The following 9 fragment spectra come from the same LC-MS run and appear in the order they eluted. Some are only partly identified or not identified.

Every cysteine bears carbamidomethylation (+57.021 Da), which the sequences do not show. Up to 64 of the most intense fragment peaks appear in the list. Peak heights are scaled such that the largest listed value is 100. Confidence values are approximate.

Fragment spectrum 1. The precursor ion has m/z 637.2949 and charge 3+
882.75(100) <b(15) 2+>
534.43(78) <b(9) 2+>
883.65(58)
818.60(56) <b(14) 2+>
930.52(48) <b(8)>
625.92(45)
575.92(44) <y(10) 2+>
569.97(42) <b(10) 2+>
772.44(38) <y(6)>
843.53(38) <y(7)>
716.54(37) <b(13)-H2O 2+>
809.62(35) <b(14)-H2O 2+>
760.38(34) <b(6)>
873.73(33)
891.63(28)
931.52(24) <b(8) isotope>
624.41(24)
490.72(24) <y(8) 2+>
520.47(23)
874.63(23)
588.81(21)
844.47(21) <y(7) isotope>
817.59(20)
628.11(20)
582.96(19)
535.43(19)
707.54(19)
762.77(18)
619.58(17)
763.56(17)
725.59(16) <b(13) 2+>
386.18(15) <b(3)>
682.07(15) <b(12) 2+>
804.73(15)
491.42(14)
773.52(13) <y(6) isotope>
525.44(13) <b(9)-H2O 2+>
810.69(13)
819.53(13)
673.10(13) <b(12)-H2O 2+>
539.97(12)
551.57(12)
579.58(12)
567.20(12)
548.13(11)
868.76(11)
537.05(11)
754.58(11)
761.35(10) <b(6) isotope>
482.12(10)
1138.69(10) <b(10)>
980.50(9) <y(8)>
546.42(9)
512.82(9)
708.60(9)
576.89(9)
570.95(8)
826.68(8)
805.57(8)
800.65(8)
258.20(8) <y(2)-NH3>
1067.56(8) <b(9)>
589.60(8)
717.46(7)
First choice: RNDMNEGLHAHSSWQK, high
Matched intensity: 54%
Bonds covered: 9 of 15
From protein: Trans-sialidase (Tb09.211.4510, Q38D60)
Position in protein: 262-277

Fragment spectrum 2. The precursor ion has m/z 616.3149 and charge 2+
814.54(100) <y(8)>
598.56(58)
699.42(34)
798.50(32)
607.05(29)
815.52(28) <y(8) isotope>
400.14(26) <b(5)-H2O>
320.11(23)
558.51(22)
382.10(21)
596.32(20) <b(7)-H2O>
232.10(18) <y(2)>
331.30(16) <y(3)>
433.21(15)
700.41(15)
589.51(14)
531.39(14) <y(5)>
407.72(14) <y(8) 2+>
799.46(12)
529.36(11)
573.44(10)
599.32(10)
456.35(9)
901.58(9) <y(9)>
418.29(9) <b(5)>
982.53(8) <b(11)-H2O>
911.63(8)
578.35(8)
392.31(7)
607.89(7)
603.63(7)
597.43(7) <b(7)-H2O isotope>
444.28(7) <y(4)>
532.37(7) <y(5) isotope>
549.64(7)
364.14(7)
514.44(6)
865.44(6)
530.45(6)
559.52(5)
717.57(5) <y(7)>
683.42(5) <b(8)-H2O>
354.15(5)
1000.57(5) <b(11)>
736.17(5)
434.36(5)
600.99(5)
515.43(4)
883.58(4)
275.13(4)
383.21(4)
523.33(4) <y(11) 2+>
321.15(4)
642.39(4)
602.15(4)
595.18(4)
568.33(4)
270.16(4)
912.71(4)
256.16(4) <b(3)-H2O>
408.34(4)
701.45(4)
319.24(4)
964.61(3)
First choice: EGSGSPVSSLVGR, high
Matched intensity: 40%
Bonds covered: 8 of 12
From protein: DUF4460 domain-containing protein (Tb09.160.1280, Q38FQ8)
Position in protein: 78-90

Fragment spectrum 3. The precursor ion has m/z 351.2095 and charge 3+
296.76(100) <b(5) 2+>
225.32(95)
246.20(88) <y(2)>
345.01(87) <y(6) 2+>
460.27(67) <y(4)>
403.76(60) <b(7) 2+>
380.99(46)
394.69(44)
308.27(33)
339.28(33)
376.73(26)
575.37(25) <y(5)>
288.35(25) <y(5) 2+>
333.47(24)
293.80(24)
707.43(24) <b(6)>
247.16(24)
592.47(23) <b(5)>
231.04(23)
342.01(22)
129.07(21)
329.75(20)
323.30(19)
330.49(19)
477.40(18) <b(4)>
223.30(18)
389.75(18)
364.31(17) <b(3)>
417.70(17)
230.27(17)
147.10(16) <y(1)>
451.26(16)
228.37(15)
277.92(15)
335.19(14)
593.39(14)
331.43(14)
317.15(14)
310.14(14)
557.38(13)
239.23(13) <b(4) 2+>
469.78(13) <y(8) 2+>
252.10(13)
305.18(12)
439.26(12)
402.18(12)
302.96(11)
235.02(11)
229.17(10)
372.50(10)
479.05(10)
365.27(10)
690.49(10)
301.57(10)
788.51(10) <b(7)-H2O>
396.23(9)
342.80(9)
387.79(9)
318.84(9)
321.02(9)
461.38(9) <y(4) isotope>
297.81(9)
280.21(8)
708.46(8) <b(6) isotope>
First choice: IHILDDVVK, high
Matched intensity: 41%
Bonds covered: 7 of 8
From protein: 2-oxoglutarate dehydrogenase subunit, putative (Tb11.47.0004, Q387A7)
Position in protein: 225-233

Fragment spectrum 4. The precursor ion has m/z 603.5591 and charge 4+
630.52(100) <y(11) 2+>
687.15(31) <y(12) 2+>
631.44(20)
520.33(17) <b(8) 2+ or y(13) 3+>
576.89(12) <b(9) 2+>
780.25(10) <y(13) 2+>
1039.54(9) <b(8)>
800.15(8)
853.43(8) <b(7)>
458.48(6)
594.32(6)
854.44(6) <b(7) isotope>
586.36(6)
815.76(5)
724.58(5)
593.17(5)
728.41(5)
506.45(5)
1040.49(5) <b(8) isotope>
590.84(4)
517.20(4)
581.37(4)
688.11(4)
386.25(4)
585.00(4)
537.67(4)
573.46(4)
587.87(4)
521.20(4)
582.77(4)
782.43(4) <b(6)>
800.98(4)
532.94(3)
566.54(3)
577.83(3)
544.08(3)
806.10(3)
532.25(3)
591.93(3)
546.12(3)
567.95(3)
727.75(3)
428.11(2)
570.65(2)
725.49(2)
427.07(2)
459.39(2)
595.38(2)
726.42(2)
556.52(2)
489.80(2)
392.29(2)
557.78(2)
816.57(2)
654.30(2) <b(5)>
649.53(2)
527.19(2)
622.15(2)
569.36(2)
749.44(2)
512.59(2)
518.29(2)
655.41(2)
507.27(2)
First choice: TEM[+15.9949]LYQAWLGGLDRPYTRPK, fairly high
Matched intensity: 51%
Bonds covered: 5 of 19
From protein: Uncharacterized protein (Tb09.160.3800, Q38F25)
Position in protein: 43-62

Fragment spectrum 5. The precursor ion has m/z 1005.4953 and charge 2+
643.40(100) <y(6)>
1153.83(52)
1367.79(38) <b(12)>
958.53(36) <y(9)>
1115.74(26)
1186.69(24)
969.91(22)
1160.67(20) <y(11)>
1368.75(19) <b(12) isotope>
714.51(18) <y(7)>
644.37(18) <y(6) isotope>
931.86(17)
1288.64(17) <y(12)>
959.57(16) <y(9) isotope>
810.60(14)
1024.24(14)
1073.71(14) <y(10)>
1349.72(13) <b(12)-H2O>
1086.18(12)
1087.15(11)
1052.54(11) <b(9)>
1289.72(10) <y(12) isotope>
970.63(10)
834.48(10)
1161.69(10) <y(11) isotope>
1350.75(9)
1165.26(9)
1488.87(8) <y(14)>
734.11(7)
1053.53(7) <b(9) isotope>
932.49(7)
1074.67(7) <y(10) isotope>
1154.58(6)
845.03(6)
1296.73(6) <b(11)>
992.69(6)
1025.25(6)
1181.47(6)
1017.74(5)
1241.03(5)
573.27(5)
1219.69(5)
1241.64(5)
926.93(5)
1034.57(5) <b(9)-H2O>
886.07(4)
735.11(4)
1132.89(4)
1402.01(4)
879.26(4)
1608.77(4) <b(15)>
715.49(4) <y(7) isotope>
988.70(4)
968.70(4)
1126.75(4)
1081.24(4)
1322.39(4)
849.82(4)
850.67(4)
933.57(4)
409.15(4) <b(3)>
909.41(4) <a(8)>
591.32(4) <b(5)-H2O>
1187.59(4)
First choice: CTFLSIQSDPFAPGSQVR, high
Matched intensity: 52%
Bonds covered: 9 of 17
From protein: Mitochondrial RNA binding complex 1 subunit (Tb03.30P12.70, Q57ZF2)
Position in protein: 85-102

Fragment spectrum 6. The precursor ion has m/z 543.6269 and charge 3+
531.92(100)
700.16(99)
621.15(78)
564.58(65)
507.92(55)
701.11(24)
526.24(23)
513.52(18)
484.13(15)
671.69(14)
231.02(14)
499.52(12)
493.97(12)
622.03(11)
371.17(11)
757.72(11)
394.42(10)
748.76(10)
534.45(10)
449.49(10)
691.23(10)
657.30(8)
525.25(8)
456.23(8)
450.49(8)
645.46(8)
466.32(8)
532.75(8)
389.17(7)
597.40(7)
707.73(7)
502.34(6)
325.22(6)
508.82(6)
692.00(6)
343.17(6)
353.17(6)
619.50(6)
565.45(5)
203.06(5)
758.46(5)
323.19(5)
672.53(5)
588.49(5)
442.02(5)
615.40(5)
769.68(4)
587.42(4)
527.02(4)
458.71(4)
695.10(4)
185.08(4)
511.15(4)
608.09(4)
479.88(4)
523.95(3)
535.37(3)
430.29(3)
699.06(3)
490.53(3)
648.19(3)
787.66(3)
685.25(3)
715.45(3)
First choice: unidentified

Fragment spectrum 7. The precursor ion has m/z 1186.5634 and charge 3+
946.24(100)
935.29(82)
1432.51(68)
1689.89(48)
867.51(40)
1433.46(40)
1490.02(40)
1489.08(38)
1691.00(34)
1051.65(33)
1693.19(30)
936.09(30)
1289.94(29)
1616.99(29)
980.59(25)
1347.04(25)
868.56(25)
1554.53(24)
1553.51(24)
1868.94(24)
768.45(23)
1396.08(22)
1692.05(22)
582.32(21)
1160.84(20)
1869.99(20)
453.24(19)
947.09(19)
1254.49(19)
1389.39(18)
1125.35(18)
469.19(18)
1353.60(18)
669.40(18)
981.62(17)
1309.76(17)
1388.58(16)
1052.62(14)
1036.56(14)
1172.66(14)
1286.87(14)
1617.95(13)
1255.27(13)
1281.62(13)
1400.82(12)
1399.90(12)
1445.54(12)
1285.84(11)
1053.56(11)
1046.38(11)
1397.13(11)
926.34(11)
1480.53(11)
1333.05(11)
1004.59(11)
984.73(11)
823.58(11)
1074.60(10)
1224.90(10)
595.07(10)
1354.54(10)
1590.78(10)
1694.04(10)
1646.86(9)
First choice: none found

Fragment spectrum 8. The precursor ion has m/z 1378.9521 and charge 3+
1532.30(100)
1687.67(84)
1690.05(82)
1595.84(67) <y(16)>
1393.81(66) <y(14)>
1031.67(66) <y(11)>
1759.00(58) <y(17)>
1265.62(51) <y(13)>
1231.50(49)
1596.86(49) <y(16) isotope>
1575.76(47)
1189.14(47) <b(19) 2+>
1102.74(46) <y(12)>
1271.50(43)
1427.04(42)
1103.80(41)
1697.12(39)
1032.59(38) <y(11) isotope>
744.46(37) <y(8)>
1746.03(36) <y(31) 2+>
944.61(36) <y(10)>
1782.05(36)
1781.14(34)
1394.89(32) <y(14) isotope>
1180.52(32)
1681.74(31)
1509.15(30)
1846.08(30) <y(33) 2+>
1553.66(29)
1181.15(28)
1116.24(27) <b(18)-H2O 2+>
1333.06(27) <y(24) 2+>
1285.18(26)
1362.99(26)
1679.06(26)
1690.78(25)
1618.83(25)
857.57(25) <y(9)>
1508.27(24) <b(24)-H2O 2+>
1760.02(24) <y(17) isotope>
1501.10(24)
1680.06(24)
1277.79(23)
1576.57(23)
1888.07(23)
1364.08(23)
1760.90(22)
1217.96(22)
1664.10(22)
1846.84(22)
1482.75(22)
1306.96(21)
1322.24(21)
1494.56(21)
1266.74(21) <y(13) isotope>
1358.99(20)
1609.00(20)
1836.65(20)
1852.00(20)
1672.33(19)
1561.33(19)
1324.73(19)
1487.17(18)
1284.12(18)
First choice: EWEEAINNSPWDHMSHVWQYSDQYASSIGEAAALGR, fairly high
Matched intensity: 37%
Bonds covered: 12 of 35
From protein: Cytochrome c oxidase VII, putative (Tb03.1J15.440, Q57XX4)
Position in protein: 123-158

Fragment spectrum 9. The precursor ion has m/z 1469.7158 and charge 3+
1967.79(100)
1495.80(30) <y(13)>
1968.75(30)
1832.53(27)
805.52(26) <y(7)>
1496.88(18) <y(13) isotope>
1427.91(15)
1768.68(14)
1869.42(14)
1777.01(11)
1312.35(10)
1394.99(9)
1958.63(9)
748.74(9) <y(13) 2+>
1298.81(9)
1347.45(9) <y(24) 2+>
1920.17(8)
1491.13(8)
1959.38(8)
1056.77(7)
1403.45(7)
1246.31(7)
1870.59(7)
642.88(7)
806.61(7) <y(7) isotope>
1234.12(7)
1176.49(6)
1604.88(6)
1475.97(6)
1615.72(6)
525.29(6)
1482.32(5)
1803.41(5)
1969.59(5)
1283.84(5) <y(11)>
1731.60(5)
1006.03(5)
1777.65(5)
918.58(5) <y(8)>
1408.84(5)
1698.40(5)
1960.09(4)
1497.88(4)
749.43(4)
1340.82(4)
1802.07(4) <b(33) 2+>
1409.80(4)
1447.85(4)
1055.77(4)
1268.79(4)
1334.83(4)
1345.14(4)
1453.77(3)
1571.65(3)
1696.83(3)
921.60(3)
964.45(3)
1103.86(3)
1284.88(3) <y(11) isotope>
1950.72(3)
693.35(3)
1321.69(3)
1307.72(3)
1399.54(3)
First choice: NFNVPVGQCGQTVIAEVENLVENGDIDPDEVHLPGVYVDR, low

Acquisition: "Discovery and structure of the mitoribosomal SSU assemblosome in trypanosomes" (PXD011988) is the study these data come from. Organism(s): Trypanosoma brucei brucei TREU927. The sample: strain: TREU927; material: affinity-purified mitoribosomal small subunit assembly intermediate. Enzyme: trypsin. Which instrument? LTQ Orbitrap Elite. MS2 resolution: low (0.5 m/z tolerance).